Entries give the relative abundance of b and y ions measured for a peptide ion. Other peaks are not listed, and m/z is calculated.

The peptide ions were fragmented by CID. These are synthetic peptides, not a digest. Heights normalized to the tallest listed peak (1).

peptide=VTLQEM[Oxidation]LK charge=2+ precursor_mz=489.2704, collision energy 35
147.11,0.019 [y1] 201.12,0.212 [b2] 260.20,0.040 [y2] 314.21,0.011 [b3]
332.67,0.004 [y5^2] 389.21,0.425 [y6^2] 407.23,0.069 [y3] 439.74,0.156 [y7^2]
442.27,0.082 [b4] 536.27,0.258 [y4] 571.31,0.022 [b5] 664.33,0.447 [y5]
718.34,0.034 [b6] 777.42,1.000 [y6] 831.43,0.064 [b7] 878.47,0.151 [y7]

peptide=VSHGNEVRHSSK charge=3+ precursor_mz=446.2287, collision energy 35
147.11,0.034 [y1] 187.11,0.069 [b2] 191.10,0.001 [b4^2] 234.14,0.017 [y2]
248.12,0.002 [b5^2] 321.18,0.019 [y3] 324.17,0.069 [b3] 357.21,0.935 [y6^2]
362.17,0.008 [b7^2] 381.19,0.014 [b4] 421.73,0.018 [y7^2] 440.23,1.000 [b8^2]
458.24,0.020 [y4] 478.75,0.038 [y8^2] 495.23,0.037 [b5] 507.26,0.413 [y9^2]
508.75,0.060 [b9^2] 552.27,0.044 [b10^2] 575.79,0.980 [y10^2] 595.79,0.163 [b11^2]
614.34,0.004 [y5] 619.31,0.362 [y11^2] 624.27,0.279 [b6] 713.41,0.007 [y6]
723.34,0.006 [b7] 842.45,0.001 [y7] 879.44,0.004 [b8] 956.49,0.002 [y8]
1013.51,0.002 [y9]

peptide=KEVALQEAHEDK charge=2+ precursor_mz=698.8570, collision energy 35
258.14,0.076 [b2] 262.14,0.136 [y2] 335.20,0.001 [b6^2] 357.21,0.112 [b3]
391.18,0.093 [y3] 399.72,0.001 [b7^2] 428.25,0.086 [b4] 435.24,0.001 [b8^2]
485.24,0.029 [y8^2] 503.77,0.039 [b9^2] 520.75,0.063 [y9^2] 528.24,0.210 [y4]
541.33,0.242 [b5] 568.29,0.071 [b10^2] 570.29,0.164 [y10^2] 599.28,0.324 [y5]
625.80,1.000 [b11^2] 634.81,0.910 [y11^2] 669.39,0.126 [b6] 728.32,0.287 [y6]
798.44,0.176 [b7] 856.38,0.377 [y7] 869.47,0.183 [b8] 969.46,0.445 [y8]
1006.53,0.274 [b9] 1040.50,0.533 [y9] 1135.57,0.333 [b10] 1139.57,0.508 [y10]
1250.60,0.214 [b11] 1268.61,0.278 [y11]

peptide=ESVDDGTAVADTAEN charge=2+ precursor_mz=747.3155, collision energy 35
217.08,0.006 [b2] 262.10,0.020 [y2] 316.15,0.004 [b3] 333.14,0.031 [y3]
431.18,0.056 [b4] 434.19,0.066 [y4] 546.20,0.123 [b5] 549.22,0.247 [y5]
603.23,0.105 [b6] 620.25,1.000 [y6] 704.27,0.186 [b7] 719.32,0.633 [y7]
775.31,0.213 [b8] 790.36,0.170 [y8] 874.38,0.914 [b9] 891.41,0.025 [y9]
945.42,0.278 [b10] 948.43,0.076 [y10] 1060.44,0.045 [b11] 1063.45,0.078 [y11]
1161.49,0.074 [b12] 1178.48,0.034 [y12] 1232.53,0.050 [b13] 1277.55,0.016 [y13]
1361.57,0.119 [b14]

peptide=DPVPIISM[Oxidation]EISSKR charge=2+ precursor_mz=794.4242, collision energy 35
303.21,0.004 [y2] 312.16,0.052 [b3] 390.25,0.014 [y3] 409.21,0.007 [b4]
477.24,0.048 [y8^2] 477.28,0.048 [y4] 522.29,0.021 [b5] 533.78,0.033 [y9^2]
590.32,0.033 [y10^2] 590.36,0.033 [y5] 635.38,0.031 [b6] 638.85,1.000 [y11^2]
688.38,0.096 [y12^2] 707.37,0.010 [b13^2] 719.40,0.027 [y6] 722.41,0.019 [b7]
736.91,0.703 [y13^2] 866.44,0.024 [y7] 869.44,0.006 [b8] 953.47,0.125 [y8]
998.49,0.010 [b9] 1066.56,0.075 [y9] 1111.57,0.018 [b10] 1179.64,0.016 [y10]
1198.60,0.009 [b11] 1276.69,0.256 [y11] 1285.63,0.003 [b12] 1375.76,0.004 [y12]
1413.73,0.009 [b13]

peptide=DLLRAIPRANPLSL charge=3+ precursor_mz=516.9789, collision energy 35
219.13,0.243 [y2] 229.12,0.009 [b2] 285.17,0.001 [b5^2] 341.72,0.021 [b6^2]
342.20,0.021 [b3] 390.24,0.001 [b7^2] 429.27,0.026 [y4] 498.30,0.022 [b4]
503.81,0.010 [b9^2] 543.31,0.002 [y5] 560.83,0.238 [b10^2] 569.34,0.011 [b5]
604.37,0.003 [y11^2] 609.36,0.018 [b11^2] 614.35,0.003 [y6] 660.91,0.018 [y12^2]
665.90,1.000 [b12^2] 682.42,0.005 [b6] 709.42,0.693 [b13^2] 717.45,0.002 [y13^2]
770.45,0.002 [y7] 779.48,0.001 [b7] 867.50,0.011 [y8] 935.58,0.001 [b8]
1051.63,0.001 [y10] 1120.66,0.001 [b10]